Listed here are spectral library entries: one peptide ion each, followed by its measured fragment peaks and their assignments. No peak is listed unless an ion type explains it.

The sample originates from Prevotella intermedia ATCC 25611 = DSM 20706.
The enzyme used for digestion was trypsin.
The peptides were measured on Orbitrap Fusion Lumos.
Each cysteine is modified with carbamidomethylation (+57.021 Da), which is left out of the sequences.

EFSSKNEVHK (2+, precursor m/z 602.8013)
	101.107 : 57 <immonium K>
	102.055 : 42 <a1>
	110.071 : 363 <immonium H>
	120.080 : 104 <immonium F>
	129.102 : 739 <y1-H2O>
	130.086 : 106 <y1-NH3>
	147.112 : 344 <y1>
	201.124 : 157 <internal EV-CO>
	216.135 : 72 <internal SK>
	229.119 : 82 <internal EV>
	237.134 : 68 <internal VH>
	249.123 : 512 <a2>
	259.108 : 120 <b2-H2O>
	266.161 : 223 <y2-H2O>
	277.118 : 126 <b2>
	284.172 : 292 <y2>
	383.241 : 79 <y3>
	421.230 : 75 <y7^2>
	464.747 : 190 <y8^2>
	529.753 : 183 <b9^2>
	593.796 : 999 <precursor-H2O^2>
	608.313 : 85 <y5-H2O>
	626.326 : 132 <y5>
	754.419 : 126 <y6>
	822.363 : 132 <b7>
	841.453 : 161 <y7>
	921.426 : 97 <b8>
	922.437 : 108 <b8 isotope>
	928.485 : 315 <y8>
	1058.496 : 211 <b9>
Conf.: 99%

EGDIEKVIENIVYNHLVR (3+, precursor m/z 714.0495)
	110.071 : 59 <immonium H>
	136.076 : 95 <immonium Y>
	169.061 : 39 <b2-H2O>
	175.119 : 167 <y1>
	201.123 : 50 <internal DI-CO>
	226.082 : 44 <internal EN-H2O>
	228.134 : 37 <internal NI>
	229.118 : 36 <internal DI>
	240.135 : 105 <internal EK-H2O>
	243.135 : 55 <internal IE>
	244.093 : 58 <internal EN>
	251.150 : 33 <internal HL>
	258.145 : 53 <internal EK>
	262.668 : 34 <y4^2>
	274.188 : 66 <y2>
	284.088 : 109 <b3-H2O>
	302.099 : 104 <b3>
	319.691 : 34 <y5^2>
	357.177 : 80 <internal IEN>
	387.188 : 83 <a4>
	387.272 : 118 <y3>
	397.172 : 37 <b4-H2O>
	401.223 : 70 <y6^2>
	415.179 : 57 <b4>
	450.756 : 141 <y7^2>
	470.299 : 66 <internal IEKV>
	524.332 : 164 <y4>
	526.214 : 40 <b5-H2O>
	564.283 : 87 <b10^2>
	620.826 : 38 <b11^2>
	621.351 : 33 <y5-NH3>
	638.375 : 278 <y5>
	672.324 : 44 <b6>
	685.384 : 44 <y11^2>
	708.048 : 33 <precursor-H2O^3>
	708.383 : 119 <precursor-NH3^3>
	734.924 : 36 <y12^2>
	753.378 : 119 <b7-H2O>
	771.391 : 108 <b7>
	784.413 : 100 <y6-NH3>
	798.971 : 42 <y13^2>
	799.474 : 78 <y13^2 isotope>
	801.438 : 999 <y6>
	863.488 : 41 <y14^2>
	866.464 : 70 <b8-H2O>
	884.478 : 112 <b8>
	900.506 : 720 <y7>
	995.505 : 64 <b9-H2O>
	1109.550 : 67 <b10-H2O>
	1110.541 : 153 <b10-NH3>
	1127.560 : 153 <b10>
	1222.628 : 37 <b11-H2O>
	1240.639 : 57 <b11>
	1256.676 : 75 <y10>
Conf.: 99%

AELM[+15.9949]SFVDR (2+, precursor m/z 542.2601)
	86.097 : 823 <immonium L/I>
	102.055 : 148 <immonium E>
	120.081 : 179 <immonium F>
	173.093 : 433 <a2>
	175.120 : 269 <y1>
	201.088 : 999 <b2>
	314.172 : 204 <b3>
	389.214 : 189 <y3>
	536.285 : 179 <y4>
	623.320 : 835 <y5>
	706.354 : 406 <y6-CH4SO>
	770.356 : 317 <y6>
	819.439 : 231 <y7-CH4SO>
	883.438 : 210 <y7>
	884.438 : 213 <y7 isotope>
Conf.: 99%